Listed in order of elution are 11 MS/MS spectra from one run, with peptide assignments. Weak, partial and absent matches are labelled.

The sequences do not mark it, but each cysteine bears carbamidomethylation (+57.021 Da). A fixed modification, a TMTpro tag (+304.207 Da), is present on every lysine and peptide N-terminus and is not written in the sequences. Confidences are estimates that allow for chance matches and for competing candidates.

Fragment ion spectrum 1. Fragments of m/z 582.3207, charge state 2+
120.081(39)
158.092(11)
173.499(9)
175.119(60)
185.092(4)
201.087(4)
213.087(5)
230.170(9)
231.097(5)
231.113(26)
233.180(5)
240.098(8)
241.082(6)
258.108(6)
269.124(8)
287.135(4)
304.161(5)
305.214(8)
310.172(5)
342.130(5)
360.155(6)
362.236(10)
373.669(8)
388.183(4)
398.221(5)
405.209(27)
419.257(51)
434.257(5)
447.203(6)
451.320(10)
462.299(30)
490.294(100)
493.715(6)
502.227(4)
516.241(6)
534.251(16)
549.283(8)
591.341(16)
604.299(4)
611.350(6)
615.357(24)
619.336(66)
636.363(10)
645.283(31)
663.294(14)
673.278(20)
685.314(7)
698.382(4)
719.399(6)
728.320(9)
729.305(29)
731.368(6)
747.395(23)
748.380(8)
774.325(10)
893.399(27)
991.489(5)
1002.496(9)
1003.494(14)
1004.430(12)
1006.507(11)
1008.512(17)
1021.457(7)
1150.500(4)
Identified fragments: [(175.119, "y1"), (304.161, "y2"), (419.257, "b1"), (490.294, "b2"), (619.336, "b3"), (747.395, "b4"), (158.092, "y1-NH3"), (287.135, "y2-NH3"), (462.299, "a2"), (591.341, "a3"), (719.399, "a4"), (305.214, "whole tag")]
Candidates: {"NAEQIER": "80%", "something else": "20%"}

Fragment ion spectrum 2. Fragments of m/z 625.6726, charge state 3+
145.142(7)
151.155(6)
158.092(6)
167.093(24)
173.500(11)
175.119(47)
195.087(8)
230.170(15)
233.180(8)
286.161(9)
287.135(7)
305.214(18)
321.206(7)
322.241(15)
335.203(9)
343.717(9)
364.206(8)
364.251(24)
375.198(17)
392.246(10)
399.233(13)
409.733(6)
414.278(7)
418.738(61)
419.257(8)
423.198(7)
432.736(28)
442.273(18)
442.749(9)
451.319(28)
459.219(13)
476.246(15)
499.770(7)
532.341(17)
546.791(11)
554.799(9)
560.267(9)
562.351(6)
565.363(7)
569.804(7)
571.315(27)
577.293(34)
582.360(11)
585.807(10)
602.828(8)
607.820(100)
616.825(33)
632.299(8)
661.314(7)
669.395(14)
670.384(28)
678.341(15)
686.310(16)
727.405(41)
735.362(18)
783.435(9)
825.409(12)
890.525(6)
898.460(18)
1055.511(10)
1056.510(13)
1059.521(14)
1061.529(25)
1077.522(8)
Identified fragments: [(451.319, "y1"), (582.360, "y2"), (669.395, "y3"), (335.203, "y3 2+"), (783.435, "y4"), (898.460, "y5"), (442.273, "b1"), (571.315, "b2"), (286.161, "b2 2+"), (670.384, "b3"), (727.405, "b4"), (364.206, "b4 2+"), (432.736, "b5 2+"), (546.791, "b7 2+"), (414.278, "a1"), (423.198, "internal EVGH"), (305.214, "whole tag")]
Candidates: {"HEVGHIDNSMK": "99%"}

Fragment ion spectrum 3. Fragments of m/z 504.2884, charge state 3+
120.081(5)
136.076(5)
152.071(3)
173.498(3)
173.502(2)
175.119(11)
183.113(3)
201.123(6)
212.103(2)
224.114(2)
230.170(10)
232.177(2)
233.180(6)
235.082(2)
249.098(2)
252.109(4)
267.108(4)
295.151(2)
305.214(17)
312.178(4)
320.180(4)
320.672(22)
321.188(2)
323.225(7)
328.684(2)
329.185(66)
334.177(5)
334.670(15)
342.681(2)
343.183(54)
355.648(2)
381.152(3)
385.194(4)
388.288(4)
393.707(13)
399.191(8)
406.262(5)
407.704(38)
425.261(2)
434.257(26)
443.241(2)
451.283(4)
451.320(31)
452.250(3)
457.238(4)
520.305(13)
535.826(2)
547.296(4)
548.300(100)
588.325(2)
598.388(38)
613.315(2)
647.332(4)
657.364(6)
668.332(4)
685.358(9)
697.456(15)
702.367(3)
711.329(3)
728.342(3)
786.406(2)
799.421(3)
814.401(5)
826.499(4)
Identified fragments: [(451.320, "y1"), (598.388, "y2"), (697.456, "y3"), (826.499, "y4"), (434.257, "b1"), (548.300, "b2"), (685.358, "b3"), (343.183, "b3 2+"), (814.401, "b4"), (407.704, "b4 2+"), (457.238, "b5 2+"), (668.332, "b3-NH3"), (334.177, "b3-H2O 2+"), (334.670, "b3-NH3 2+"), (399.191, "b4-NH3 2+"), (406.262, "a1"), (520.305, "a2"), (657.364, "a3"), (786.406, "a4"), (224.114, "internal NH-CO"), (249.098, "internal HE-H2O"), (252.109, "internal NH"), (267.108, "internal HE"), (381.152, "internal NHE"), (120.081, "Imm-F"), (305.214, "whole tag")]
Candidates: {"ENHEVFK": "99%"}

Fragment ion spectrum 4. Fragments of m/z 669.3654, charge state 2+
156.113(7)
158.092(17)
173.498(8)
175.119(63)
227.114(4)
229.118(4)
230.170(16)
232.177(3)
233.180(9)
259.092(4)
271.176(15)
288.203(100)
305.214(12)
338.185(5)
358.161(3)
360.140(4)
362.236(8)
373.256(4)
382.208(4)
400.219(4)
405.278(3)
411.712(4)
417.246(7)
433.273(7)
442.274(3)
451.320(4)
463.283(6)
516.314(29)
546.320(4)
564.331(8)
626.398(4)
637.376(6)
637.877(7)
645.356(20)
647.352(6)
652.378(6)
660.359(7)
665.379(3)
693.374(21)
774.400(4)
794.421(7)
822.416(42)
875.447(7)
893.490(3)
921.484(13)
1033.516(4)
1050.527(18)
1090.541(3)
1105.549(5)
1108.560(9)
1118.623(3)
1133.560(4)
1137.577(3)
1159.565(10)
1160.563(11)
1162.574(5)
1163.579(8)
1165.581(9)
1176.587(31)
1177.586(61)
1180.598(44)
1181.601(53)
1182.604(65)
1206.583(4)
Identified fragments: [(175.119, "y1"), (288.203, "y2"), (417.246, "y3"), (516.314, "y4"), (645.356, "y5"), (774.400, "y6"), (875.447, "y7"), (362.236, "b1"), (463.283, "b2"), (564.331, "b3"), (693.374, "b4"), (822.416, "b5"), (921.484, "b6"), (1050.527, "b7"), (158.092, "y1-NH3"), (271.176, "y2-NH3"), (400.219, "y3-NH3"), (546.320, "b3-H2O"), (665.379, "a4"), (794.421, "a5"), (893.490, "a6"), (660.359, "precursor-H2O 2+"), (229.118, "internal EV"), (259.092, "internal EE"), (358.161, "internal EEV"), (360.140, "internal TEE"), (305.214, "whole tag")]
Candidates: {"GTTEEVELR": "99%"}

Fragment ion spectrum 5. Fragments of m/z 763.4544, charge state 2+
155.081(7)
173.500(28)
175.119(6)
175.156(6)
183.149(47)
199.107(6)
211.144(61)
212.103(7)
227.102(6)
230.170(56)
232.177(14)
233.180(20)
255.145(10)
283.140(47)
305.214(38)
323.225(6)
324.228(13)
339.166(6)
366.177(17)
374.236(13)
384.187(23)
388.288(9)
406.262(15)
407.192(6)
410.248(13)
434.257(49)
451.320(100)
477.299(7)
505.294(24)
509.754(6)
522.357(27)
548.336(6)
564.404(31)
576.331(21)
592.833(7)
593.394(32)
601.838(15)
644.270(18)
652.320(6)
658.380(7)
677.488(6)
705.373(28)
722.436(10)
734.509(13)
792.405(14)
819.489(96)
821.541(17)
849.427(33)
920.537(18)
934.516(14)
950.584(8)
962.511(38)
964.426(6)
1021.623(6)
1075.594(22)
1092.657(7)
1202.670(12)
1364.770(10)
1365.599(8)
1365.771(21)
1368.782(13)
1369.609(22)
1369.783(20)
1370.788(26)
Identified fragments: [(451.320, "y1"), (564.404, "y2"), (677.488, "y3"), (734.509, "y4"), (821.541, "y5"), (950.584, "y6"), (1021.623, "y7"), (1092.657, "y8"), (434.257, "b1"), (505.294, "b2"), (576.331, "b3"), (705.373, "b4"), (792.405, "b5"), (849.427, "b6"), (962.511, "b7"), (1075.594, "b8"), (406.262, "a1"), (477.299, "a2"), (548.336, "a3"), (934.516, "a7"), (305.214, "whole tag")]
Candidates: {"EAAESGIIK": "99%"}

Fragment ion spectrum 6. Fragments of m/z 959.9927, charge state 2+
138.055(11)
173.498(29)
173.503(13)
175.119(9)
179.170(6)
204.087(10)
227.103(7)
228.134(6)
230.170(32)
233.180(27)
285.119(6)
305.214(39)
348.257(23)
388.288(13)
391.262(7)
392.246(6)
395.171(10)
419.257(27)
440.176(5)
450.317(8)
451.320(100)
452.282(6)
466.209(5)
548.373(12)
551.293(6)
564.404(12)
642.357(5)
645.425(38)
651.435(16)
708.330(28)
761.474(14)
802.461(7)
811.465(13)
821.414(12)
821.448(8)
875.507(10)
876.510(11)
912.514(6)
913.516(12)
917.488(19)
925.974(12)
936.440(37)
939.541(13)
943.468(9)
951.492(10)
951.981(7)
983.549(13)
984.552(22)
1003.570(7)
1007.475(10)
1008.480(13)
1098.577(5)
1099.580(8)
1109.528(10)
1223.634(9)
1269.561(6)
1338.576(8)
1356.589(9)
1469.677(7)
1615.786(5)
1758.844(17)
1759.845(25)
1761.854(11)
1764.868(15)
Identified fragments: [(451.320, "y1"), (564.404, "y2"), (651.435, "y3"), (811.465, "y4"), (912.514, "y5"), (983.549, "y6"), (1098.577, "y7"), (419.257, "b1"), (708.330, "b3"), (821.414, "b4"), (936.440, "b5"), (1007.475, "b6"), (391.262, "a1"), (551.293, "a2"), (305.214, "whole tag"), (1008.480, "b6 isotope")]
Candidates: {"NCELDATCSIK": "99%"}

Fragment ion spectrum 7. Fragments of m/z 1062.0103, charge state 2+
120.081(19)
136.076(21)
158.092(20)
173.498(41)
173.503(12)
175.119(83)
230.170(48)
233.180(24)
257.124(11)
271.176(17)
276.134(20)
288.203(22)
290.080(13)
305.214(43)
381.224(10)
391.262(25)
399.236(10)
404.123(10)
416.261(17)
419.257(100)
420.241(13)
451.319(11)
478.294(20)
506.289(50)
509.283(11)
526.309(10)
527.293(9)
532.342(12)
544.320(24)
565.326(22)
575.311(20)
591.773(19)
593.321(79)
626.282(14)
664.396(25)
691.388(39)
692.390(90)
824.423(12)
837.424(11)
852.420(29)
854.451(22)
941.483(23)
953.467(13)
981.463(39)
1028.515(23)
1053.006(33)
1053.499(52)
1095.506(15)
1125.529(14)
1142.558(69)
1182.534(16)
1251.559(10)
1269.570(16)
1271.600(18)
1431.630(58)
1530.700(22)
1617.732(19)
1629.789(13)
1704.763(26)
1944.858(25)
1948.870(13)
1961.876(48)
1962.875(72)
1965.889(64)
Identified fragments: [(175.119, "y1"), (288.203, "y2"), (416.261, "y3"), (544.320, "y4"), (691.388, "y5"), (854.451, "y6"), (941.483, "y7"), (1028.515, "y8"), (1142.558, "y9"), (1271.600, "y10"), (1431.630, "y11"), (1530.700, "y12"), (1617.732, "y13"), (1704.763, "y14"), (419.257, "b1"), (506.289, "b2"), (593.321, "b3"), (692.390, "b4"), (852.420, "b5"), (981.463, "b6"), (1095.506, "b7"), (1182.534, "b8"), (1269.570, "b9"), (158.092, "y1-NH3"), (271.176, "y2-NH3"), (399.236, "y3-NH3"), (526.309, "y4-H2O"), (527.293, "y4-NH3"), (837.424, "y6-NH3"), (1125.529, "y9-NH3"), (575.311, "b3-H2O"), (1251.559, "b9-H2O"), (391.262, "a1"), (478.294, "a2"), (565.326, "a3"), (664.396, "a4"), (824.423, "a5"), (953.467, "a6"), (1053.006, "precursor-H2O 2+"), (1053.499, "precursor-NH3 2+"), (257.124, "internal QQ"), (276.134, "internal FQ"), (290.080, "internal CE"), (404.123, "internal CEN"), (120.081, "Imm-F"), (136.076, "Imm-Y"), (305.214, "whole tag")]
Candidates: {"NSSVCENSSYFQQLR": "99%"}

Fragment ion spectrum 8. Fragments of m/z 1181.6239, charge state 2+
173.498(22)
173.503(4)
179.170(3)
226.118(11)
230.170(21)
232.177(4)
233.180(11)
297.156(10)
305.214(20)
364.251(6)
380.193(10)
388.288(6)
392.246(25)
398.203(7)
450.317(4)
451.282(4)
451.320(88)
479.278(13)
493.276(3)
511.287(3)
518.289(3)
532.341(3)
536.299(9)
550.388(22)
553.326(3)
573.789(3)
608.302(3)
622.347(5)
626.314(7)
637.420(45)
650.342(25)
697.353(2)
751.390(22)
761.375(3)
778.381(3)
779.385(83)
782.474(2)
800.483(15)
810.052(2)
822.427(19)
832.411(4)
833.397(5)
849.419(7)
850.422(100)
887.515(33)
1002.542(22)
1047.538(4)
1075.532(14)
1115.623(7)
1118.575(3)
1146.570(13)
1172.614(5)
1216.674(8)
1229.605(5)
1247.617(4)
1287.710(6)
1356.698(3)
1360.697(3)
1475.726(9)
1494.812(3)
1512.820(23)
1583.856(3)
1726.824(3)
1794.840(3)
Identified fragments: [(451.320, "y1"), (550.388, "y2"), (637.420, "y3"), (800.483, "y4"), (887.515, "y5"), (1002.542, "y6"), (1115.623, "y7"), (1216.674, "y8"), (1287.710, "y9"), (1512.820, "y11"), (1583.856, "y12"), (392.246, "b1"), (479.278, "b2"), (536.299, "b3"), (650.342, "b4"), (779.385, "b5"), (850.422, "b6"), (1075.532, "b8"), (1146.570, "b9"), (1247.617, "b10"), (1360.697, "b11"), (1475.726, "b12"), (782.474, "y4-H2O"), (1494.812, "y11-H2O"), (518.289, "b3-H2O"), (761.375, "b5-H2O"), (832.411, "b6-H2O"), (833.397, "b6-NH3"), (1229.605, "b10-H2O"), (1794.840, "b15-H2O"), (364.251, "a1"), (451.282, "a2"), (622.347, "a4"), (751.390, "a5"), (822.427, "a6"), (1047.538, "a8"), (1118.575, "a9"), (1172.614, "precursor-H2O 2+"), (226.118, "internal PQ"), (297.156, "internal APQ"), (398.203, "internal PQAT"), (511.287, "internal PQATI"), (626.314, "internal PQATID"), (305.214, "whole tag")]
Candidates: {"SSGNEAPQATIDSYSVK": "99%"}

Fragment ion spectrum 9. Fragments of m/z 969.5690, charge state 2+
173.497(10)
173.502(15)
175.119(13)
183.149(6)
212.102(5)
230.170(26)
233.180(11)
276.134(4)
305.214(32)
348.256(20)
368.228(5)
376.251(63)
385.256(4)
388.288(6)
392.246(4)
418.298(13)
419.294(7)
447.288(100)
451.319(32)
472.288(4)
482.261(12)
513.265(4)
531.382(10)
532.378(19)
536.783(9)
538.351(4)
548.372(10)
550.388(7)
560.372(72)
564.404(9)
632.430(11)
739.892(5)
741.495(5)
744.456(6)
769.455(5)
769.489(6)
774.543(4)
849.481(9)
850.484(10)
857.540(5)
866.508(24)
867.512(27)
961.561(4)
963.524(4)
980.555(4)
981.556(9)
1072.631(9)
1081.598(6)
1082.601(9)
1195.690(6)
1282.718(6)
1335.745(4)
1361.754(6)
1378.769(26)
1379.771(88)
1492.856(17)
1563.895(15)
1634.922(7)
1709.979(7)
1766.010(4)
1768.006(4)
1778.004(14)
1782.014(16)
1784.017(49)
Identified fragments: [(175.119, "y1"), (385.256, "y3"), (472.288, "y4"), (769.455, "y7"), (866.508, "y8"), (980.555, "y9"), (1081.598, "y10"), (1378.769, "y13"), (376.251, "b1"), (447.288, "b2"), (560.372, "b3"), (744.456, "b5"), (857.540, "b6"), (1072.631, "b8"), (368.228, "y3-NH3"), (849.481, "y8-NH3"), (963.524, "y9-NH3"), (348.256, "a1"), (419.294, "a2"), (532.378, "a3"), (212.102, "internal NP"), (482.261, "internal PPSLS"), (513.265, "internal PSLTN"), (305.214, "whole tag"), (850.484, "y8-NH3 isotope")]
Candidates: {"AALPSLTNPPSLSPIR": "99%"}

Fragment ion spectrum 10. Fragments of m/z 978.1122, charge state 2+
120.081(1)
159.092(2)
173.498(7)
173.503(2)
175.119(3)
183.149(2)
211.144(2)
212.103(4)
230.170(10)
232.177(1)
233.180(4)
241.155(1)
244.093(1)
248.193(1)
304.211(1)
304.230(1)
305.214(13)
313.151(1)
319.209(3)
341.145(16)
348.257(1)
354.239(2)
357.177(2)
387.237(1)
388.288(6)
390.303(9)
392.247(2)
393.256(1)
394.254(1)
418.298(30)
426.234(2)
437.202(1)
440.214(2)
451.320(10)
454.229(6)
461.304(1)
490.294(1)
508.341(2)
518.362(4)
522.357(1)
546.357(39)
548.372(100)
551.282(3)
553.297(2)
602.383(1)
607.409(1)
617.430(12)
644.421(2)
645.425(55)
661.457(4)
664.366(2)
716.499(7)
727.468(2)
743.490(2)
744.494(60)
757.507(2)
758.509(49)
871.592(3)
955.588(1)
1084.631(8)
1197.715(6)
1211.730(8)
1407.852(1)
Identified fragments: [(451.320, "y1"), (548.372, "y2"), (661.457, "y3"), (758.509, "y4"), (871.592, "y5"), (1211.730, "y8"), (418.298, "b1"), (546.357, "b2"), (645.425, "b3"), (744.494, "b4"), (955.588, "b6"), (1084.631, "b7"), (1197.715, "b8"), (1407.852, "b10"), (727.468, "b4-NH3"), (390.303, "a1"), (518.362, "a2"), (617.430, "a3"), (716.499, "a4"), (183.149, "internal IP-CO"), (211.144, "internal IP"), (212.103, "internal PN"), (244.093, "internal NE"), (341.145, "internal PNE"), (357.177, "internal NEI"), (440.214, "internal VPNE"), (454.229, "internal PNEI"), (551.282, "internal PNEIP"), (664.366, "internal PNEIPL"), (305.214, "whole tag")]
Candidates: {"LQVVPNEIPLPK": "99%"}

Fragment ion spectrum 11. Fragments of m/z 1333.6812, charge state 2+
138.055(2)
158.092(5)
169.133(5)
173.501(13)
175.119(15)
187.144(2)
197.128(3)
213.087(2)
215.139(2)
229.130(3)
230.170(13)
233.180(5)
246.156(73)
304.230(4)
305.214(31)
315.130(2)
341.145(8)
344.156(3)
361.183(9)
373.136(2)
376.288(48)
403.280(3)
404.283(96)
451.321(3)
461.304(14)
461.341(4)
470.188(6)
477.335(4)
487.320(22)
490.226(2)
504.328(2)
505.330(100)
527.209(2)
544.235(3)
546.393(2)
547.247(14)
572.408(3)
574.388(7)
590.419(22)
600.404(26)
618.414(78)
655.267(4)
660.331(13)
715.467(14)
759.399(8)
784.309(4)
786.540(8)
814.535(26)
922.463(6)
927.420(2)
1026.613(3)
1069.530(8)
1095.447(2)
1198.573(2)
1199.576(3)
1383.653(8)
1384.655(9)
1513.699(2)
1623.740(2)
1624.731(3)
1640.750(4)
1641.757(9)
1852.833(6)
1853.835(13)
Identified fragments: [(175.119, "y1"), (246.156, "y2"), (361.183, "y3"), (490.226, "y4"), (547.247, "y5"), (660.331, "y6"), (759.399, "y7"), (922.463, "y8"), (1069.530, "y9"), (1198.573, "y10"), (1383.653, "y12"), (1640.750, "y14"), (1852.833, "y16"), (404.283, "b1"), (505.330, "b2"), (618.414, "b3"), (715.467, "b4"), (814.535, "b5"), (1026.613, "b7"), (158.092, "y1-NH3"), (229.130, "y2-NH3"), (344.156, "y3-NH3"), (1623.740, "y14-NH3"), (487.320, "b2-H2O"), (600.404, "b3-H2O"), (376.288, "a1"), (477.335, "a2"), (590.419, "a3"), (786.540, "a5"), (169.133, "internal PV-CO"), (187.144, "internal TL-CO"), (197.128, "internal PV"), (213.087, "internal PD"), (215.139, "internal TL"), (315.130, "internal QEG"), (341.145, "internal PDQ"), (373.136, "internal DQE"), (470.188, "internal PDQE"), (527.209, "internal PDQEG"), (655.267, "internal PDQEGQ"), (305.214, "whole tag"), (1199.576, "y10 isotope"), (1384.655, "y12 isotope"), (1624.731, "y14-NH3 isotope")]
Candidates: {"VTLPVPDQEGQEFYVLGEDAR": "99%"}

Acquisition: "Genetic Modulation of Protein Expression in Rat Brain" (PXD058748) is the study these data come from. Source organism: Rattus norvegicus. Sample details: material: whole brain. The protein sample was treated with trypsin for digestion. Recorded with HCD fragmentation (instrument: Orbitrap Fusion).